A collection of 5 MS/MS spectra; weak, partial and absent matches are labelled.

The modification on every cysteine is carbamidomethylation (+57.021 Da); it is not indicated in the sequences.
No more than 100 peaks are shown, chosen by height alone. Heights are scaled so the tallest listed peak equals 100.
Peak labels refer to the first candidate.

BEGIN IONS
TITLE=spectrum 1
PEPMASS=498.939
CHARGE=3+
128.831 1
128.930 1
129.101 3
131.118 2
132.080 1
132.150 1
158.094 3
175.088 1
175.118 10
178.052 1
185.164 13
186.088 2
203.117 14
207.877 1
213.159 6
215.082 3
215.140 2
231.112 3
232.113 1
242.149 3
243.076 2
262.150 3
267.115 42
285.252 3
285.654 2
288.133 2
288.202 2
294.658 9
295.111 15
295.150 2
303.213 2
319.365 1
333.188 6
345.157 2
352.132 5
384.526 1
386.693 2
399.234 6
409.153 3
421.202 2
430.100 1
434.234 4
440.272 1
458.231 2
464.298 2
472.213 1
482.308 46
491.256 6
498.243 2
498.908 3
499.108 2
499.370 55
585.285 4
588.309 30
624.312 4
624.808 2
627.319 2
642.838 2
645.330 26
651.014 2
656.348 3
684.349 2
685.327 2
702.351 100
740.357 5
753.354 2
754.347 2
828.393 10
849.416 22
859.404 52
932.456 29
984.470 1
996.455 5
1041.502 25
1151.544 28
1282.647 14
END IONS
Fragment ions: y1-NH3 (158.09); y1 (175.12); a2 (185.16); b2 (213.16); y2 (303.21); y3 (440.27); y10++ (585.29); y5 (656.35); y6-H2O (753.35); y6-NH3 (754.35); y7 (828.39); y9 (1041.50); y10-H2O (1151.54); y11 (1282.65)
Best match: VLLQGK(+27.99)GDSEHKR
Match confidence: 85%
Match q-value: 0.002

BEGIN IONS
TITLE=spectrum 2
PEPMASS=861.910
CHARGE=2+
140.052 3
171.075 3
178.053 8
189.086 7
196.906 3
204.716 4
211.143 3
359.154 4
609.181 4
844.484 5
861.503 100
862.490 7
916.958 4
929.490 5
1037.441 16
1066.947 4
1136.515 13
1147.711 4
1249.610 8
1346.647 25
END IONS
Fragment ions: b2-H2O (171.08); b2 (189.09); PI internal (211.14); b4-H2O (359.15); y8 (1037.44); y9 (1136.52); y10 (1249.61); y11 (1346.65)
Best match: TSTSPIVKSFN(-17.03)RNEC
Match confidence: 20%
Close rivals: TSTSPIVKSFNRN(-17.03)EC (20%)
The doubt is over which residue is modified.

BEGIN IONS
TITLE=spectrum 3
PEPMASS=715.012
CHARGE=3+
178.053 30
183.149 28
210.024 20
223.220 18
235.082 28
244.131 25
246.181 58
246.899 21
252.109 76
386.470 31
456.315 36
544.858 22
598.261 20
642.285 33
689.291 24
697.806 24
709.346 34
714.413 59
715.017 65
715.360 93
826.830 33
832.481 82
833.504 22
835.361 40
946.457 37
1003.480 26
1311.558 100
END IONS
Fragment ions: b2-NH3 (235.08); y2 (246.18); b2 (252.11); y4 (456.32); b12-H2O++ (697.81); p-NH3+++ (709.35); p+++ (715.02); y8 (832.48); b15-H2O++ (835.36); y17++ (946.46); y18++ (1003.48); b11 (1311.56)
Best match: HNSYTCEAT(-18.01)HKTSTSPIVK
Match confidence: 10%
Close rivals: HNSYT(-18.01)CEATHKTSTSPIVK (10%); HNS(-18.01)YTCEATHKTSTSPIVK (10%); HNSYTCE(-18.01)ATHKTSTSPIVK (5%)
The doubt is over which residue is modified.

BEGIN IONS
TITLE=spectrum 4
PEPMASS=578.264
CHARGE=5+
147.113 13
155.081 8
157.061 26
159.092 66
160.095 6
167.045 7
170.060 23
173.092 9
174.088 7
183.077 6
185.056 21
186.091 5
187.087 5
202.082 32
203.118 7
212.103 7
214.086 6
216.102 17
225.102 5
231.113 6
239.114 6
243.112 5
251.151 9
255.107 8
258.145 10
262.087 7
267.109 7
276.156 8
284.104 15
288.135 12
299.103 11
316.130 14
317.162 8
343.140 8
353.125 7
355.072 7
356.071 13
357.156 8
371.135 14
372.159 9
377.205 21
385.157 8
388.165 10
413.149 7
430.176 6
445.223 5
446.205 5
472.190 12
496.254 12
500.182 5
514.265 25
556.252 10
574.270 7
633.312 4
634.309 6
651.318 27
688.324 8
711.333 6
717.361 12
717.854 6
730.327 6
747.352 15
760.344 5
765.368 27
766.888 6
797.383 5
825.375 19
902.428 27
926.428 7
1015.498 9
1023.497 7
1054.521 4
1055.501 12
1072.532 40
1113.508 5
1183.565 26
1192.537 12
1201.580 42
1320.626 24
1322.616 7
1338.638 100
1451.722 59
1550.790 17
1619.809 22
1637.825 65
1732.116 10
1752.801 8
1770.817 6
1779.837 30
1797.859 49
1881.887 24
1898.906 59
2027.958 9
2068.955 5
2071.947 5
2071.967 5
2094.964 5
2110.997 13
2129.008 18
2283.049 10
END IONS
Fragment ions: no assignments
Best match: unassigned

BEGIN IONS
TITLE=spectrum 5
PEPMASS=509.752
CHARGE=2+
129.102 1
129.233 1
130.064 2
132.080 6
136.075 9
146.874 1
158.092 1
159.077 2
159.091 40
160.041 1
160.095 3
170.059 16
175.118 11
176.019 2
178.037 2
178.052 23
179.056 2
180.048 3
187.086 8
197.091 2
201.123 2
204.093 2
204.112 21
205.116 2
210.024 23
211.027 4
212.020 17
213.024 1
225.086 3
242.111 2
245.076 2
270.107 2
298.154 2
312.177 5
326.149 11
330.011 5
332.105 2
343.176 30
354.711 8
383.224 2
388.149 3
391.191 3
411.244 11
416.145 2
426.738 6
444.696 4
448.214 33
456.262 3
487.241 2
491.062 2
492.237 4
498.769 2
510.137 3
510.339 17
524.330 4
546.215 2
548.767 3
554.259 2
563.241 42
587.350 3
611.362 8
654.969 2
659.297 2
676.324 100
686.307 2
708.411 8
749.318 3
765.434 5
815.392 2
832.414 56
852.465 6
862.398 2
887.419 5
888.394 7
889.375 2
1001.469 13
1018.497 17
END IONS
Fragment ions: y1-NH3 (158.09); imm. W (159.09); imm. W isotope (160.10); y1 (175.12); b2-NH3 (326.15); b2 (343.18); y3 (391.19); y4 (448.21); b3 (456.26); y5-NH3 (546.22); b4-NH3 (554.26); y5 (563.24); y6-NH3 (659.30); y6 (676.32); y7-NH3 (815.39); y7 (832.41); p (1018.50)
Best match: WK(+27.99)IDGSER
Match confidence: 90%
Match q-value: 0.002

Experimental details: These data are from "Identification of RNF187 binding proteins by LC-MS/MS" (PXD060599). The biological source of the sample is Homo sapiens. The study asks which proteins bind the E3 ubiquitin ligase RNF187 in human spermatogonial stem cells. A human spermatogonial stem cell line was transfected with either a GFP control plasmid or a Flag-RNF187 plasmid. Anti-Flag immunoprecipitates were analysed by in-gel digestion and label-free LC-MS/MS. The digesting enzyme was trypsin. Instrument for these spectra: Orbitrap Fusion Lumos. Charge deconvolution was applied to those fragments whose charge was readable.